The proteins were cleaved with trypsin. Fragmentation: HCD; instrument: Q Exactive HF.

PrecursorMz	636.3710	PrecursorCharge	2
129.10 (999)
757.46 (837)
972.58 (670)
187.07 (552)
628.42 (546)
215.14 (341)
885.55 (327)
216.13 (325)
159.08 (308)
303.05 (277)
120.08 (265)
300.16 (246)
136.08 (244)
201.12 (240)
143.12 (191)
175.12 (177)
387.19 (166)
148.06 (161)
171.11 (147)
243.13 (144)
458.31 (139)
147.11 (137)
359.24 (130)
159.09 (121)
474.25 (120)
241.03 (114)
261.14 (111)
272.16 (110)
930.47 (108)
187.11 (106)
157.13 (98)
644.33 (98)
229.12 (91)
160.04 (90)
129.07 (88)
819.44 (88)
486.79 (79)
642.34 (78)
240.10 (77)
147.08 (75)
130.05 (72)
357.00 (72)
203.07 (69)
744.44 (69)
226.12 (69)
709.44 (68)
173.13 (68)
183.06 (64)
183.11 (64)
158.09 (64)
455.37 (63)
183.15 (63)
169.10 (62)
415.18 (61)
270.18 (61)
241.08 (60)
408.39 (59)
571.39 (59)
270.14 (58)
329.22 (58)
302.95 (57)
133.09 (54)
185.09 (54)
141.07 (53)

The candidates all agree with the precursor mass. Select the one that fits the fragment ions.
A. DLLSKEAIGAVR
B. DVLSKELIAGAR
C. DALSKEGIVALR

Answer: C

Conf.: 99%
What each peak is:
ion	m/z
GI-28 internal	143.12
y(1)-17	158.09
a(2)	159.08
GI internal	171.11
LS-28 internal	173.13
y(1)	175.12
LS-18 internal	183.11
b(2)	187.07
LS internal	201.12
SK internal	216.13
GIV internal	270.18
a(3)	272.16
b(3)	300.16
LSK internal	329.22
y(3)	359.24
b(4)	387.19
y(4)	458.31
y(9)^2	486.79
y(5)	571.39
y(6)	628.42
b(6)	644.33
y(7)	757.46
y(8)	885.55
y(9)	972.58